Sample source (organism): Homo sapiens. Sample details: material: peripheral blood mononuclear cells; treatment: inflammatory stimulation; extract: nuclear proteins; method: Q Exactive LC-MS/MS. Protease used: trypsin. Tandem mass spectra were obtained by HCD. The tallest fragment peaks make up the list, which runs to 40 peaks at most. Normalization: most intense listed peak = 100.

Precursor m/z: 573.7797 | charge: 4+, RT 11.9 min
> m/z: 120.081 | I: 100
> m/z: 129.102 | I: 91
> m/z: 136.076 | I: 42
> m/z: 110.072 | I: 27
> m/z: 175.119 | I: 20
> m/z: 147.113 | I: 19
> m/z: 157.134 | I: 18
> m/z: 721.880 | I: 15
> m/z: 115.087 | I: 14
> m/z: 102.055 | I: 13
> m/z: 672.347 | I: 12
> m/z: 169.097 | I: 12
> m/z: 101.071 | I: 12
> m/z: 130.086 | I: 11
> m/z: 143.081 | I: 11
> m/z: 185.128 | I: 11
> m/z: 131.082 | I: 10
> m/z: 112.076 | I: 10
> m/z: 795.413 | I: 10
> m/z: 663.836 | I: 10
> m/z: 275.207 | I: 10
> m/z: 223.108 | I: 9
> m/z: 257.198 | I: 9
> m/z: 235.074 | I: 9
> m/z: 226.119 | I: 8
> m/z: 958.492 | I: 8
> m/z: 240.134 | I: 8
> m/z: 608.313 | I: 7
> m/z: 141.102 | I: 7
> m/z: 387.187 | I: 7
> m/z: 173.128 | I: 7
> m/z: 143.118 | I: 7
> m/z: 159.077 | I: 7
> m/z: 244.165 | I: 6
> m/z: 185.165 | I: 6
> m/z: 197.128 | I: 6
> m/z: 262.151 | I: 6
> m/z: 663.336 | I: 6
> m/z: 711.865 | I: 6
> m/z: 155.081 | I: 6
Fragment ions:
- 120.081: immonium F
- 129.102: y1-H2O
- 136.076: immonium Y
- 110.072: immonium H
- 147.113: y1
- 721.880: y11++
- 102.055: immonium E
- 672.347: y10++
- 101.071: immonium Q
- 130.086: y1-NH3
- 795.413: y12++
- 663.836: y10-NH3++
- 275.207: y2
- 257.198: y2-H2O
- 235.074: b2
- 608.313: y9++
- 663.336: y10-H2O++
Call: M[Oxidation]SSYAFFVQTC[Carbamidomethyl]REEHKKK
Posterior probability: 90%
Modifications: oxidation on M1 and carbamidomethylation on C11
Monoisotopic mass: 2291.0827 Da
Precursor mass error: +3.0 ppm
Share of listed intensity explained: 66%
Measured neutral mass: 2291.090 Da
Stretches of unproven order: M1-S2, S3-F6, T10-K16